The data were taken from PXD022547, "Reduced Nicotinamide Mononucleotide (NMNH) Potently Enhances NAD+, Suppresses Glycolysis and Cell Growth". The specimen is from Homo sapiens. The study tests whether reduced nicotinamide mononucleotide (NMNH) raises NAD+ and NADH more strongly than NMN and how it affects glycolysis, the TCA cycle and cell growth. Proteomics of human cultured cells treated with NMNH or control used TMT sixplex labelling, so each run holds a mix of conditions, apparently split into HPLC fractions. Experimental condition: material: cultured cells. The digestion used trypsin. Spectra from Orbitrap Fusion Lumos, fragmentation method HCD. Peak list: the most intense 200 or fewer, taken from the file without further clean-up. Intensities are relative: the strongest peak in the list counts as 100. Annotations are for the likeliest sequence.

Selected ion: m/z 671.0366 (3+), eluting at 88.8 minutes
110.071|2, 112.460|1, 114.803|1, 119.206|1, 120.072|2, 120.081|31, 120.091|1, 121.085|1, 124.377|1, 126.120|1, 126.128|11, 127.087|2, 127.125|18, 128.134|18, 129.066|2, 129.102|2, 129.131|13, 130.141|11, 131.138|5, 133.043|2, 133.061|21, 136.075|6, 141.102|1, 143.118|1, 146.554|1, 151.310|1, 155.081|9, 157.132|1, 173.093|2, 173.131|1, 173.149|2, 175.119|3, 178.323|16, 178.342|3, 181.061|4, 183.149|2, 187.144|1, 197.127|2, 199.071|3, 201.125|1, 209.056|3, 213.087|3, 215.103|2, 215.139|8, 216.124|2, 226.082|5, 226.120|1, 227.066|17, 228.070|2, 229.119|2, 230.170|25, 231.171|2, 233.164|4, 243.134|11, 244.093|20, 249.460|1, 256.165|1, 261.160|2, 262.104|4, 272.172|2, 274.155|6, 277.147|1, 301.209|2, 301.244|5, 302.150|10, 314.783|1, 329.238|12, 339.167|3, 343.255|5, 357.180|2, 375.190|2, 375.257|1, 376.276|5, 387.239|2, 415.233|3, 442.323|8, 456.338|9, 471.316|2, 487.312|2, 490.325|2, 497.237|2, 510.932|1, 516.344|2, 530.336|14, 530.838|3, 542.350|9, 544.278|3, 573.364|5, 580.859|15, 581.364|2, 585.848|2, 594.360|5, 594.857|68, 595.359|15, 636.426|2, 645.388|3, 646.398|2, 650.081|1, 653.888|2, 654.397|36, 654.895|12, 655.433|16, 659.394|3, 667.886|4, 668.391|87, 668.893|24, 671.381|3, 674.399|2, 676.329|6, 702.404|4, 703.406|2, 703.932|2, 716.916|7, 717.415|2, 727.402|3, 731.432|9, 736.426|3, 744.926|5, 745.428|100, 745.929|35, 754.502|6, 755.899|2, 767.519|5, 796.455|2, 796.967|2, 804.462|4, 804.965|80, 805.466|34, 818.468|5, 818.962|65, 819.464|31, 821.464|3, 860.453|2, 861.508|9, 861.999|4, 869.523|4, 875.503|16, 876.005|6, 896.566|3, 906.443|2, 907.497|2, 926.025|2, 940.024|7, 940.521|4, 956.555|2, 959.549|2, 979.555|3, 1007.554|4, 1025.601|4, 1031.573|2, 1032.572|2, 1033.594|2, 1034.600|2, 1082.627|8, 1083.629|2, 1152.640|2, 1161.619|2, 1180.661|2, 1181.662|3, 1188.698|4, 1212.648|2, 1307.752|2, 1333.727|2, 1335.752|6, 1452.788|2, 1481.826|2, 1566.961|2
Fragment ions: imm. F 120.081 | imm. F isotope 121.085 | reporter 126.120 | reporter 126.128 | int(PG-CO) 127.087 | reporter 127.125 | reporter 128.134 | reporter 129.131 | reporter 130.141 | reporter 131.138 | y1 133.061 | int(PG) 155.081 | int(LE-CO) 215.139 | intact tag 230.170 | intact tag isotope 231.171 | int(FL-CO) 233.164 | int(LE) 243.134 | y2-H2O 244.093 | int(FL) 261.160 | y2 262.104 | a1 301.244 | int(FPG) 302.150 | b1 329.238 | y3-H2O 357.180 | y3 375.190 | int(PGFL) 415.233 | b2 442.323 | b5++ 530.336 | b5++ isotope 530.838 | int(PGFLE) 544.278 | b3 573.364 | b6-H2O++ 585.848 | b6++ 594.857 | b6++ isotope 595.359 | b7++ 668.391 | b7++ isotope 668.893 | y6 676.329 | b4 702.404 | b4 isotope 703.406 | b8++ 716.916 | b8++ isotope 717.415 | int(LMEK[TMT6plex]) 731.432 | b9-H2O++ 736.426 | b9++ 745.428 | b9++ isotope 745.929 | b10++ 818.962 | b10++ isotope 819.464 | b11++ 875.503 | b11++ isotope 876.005 | b12++ 940.024 | b12++ isotope 940.521 | b6 1188.698
Leading candidate: [TMT6plex]-VLMEK[TMT6plex]EFPGFLEN
Posterior probability: 0.99
Mods: a TMT 6/10/11-plex tag on the N-terminus and a TMT 6/10/11-plex tag on K5 | Elemental formula: C88[13C]8H149N17[15N]2O25S | Mass error: -1.1 ppm | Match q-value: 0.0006 | Protein: Protein S100-A10 (S100A10, P60903) | Protein positions: 33-45 | Taxon: Homo sapiens | Peptide ends: one end was not made by the enzyme | Residues whose order the peaks leave open: none